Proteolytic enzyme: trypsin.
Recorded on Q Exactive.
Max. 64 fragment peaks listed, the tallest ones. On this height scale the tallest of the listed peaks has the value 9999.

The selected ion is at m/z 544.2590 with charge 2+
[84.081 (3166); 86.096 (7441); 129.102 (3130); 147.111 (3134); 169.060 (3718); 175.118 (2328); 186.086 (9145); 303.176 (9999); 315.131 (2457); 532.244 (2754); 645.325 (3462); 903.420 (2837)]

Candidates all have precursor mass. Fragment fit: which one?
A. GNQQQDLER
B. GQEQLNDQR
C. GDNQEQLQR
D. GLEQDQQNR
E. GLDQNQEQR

Candidate B: GQEQLNDQR.

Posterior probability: 99%
Peak annotations:
- 175.118: y1+
- 303.176: y2+
- 532.244: y4+
- 645.325: y5+
- 186.086: b2+
- 315.131: b3+
- 169.060: b2-NH3+
- 86.096: L/I immonium